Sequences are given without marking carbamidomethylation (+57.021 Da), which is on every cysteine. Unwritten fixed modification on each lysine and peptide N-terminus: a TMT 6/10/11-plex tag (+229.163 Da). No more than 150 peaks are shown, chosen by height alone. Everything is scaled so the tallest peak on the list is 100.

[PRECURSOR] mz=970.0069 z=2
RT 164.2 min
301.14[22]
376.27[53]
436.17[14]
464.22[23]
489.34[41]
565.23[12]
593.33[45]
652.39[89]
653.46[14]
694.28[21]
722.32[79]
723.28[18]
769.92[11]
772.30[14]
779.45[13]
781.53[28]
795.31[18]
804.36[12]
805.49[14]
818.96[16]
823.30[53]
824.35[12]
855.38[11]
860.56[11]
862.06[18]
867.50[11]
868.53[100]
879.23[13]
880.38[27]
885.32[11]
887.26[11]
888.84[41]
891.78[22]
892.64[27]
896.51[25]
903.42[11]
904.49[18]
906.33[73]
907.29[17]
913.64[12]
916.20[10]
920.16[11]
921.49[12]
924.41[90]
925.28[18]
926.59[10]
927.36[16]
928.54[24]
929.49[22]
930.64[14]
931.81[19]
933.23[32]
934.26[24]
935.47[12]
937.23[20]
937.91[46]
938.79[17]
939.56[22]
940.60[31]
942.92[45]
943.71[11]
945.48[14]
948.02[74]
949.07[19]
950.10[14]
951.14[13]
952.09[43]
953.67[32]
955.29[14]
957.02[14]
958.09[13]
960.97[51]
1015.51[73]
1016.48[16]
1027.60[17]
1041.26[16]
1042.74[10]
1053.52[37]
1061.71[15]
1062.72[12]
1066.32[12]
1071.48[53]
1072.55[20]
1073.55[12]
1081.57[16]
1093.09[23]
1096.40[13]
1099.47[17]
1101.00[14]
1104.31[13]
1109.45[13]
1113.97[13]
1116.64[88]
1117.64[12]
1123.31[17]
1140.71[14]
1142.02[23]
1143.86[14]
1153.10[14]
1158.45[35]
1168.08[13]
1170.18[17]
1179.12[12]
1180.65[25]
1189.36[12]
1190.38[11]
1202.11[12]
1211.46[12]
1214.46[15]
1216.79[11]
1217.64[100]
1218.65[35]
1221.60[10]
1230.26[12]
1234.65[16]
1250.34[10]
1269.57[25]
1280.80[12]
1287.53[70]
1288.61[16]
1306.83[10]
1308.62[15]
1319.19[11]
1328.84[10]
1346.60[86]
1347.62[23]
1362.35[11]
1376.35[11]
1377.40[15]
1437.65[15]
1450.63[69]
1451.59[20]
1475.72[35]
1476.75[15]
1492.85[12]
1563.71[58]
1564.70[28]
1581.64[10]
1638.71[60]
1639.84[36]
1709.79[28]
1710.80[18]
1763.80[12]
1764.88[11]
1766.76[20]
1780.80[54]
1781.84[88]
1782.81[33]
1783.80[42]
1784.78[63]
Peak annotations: 376.27 y1 | 489.34 y2 | 652.39 y3 | 781.53 y4 | 868.53 y5 | 1015.51 y6 | 1116.64 y7 | 1217.64 y8 | 1346.60 y9 | 1475.72 y10 | 1638.71 y11 | 301.14 b1 | 464.22 b2 | 593.33 b3 | 722.32 b4 | 823.30 b5 | 924.41 b6 | 1071.48 b7 | 1158.45 b8 | 1287.53 b9 | 1450.63 b10 | 1563.71 b11 | 1053.52 b7-H2O | 1269.57 b9-H2O | 436.17 a2 | 565.23 a3 | 694.28 a4 | 960.97 parent-H2O^2 | 653.46 y3 isotope | 723.28 b4 isotope | 824.35 b5 isotope | 925.28 b6 isotope | 1016.48 y6 isotope | 1072.55 b7 isotope | 1117.64 y7 isotope | 1218.65 y8 isotope | 1288.61 b9 isotope | 1347.62 y9 isotope | 1451.59 b10 isotope | 1476.75 y10 isotope | 1564.70 b11 isotope | 1639.84 y11 isotope
Plausible peptides:
1) AYEETTFSEYLK (confident, 99%)
Calculated mass: 1938.0028 Da
Precursor mass error: -1.8 ppm
Matched intensity: 46%
Bonds covered: 11 of 11
Source protein: Rab proteins geranylgeranyltransferase component A 1 (Chm, Q9QXG2)
Taxon: Mus musculus

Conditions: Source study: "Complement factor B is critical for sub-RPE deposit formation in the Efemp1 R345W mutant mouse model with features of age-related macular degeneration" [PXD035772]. Organism: Mus musculus. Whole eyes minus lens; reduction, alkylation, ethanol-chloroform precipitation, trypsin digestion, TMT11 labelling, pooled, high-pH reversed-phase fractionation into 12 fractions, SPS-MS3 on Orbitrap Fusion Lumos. Digestion protease: trypsin. Fragmentation by CID; spectra measured on Orbitrap Fusion Lumos. MS2 resolution: low (0.5 m/z tolerance).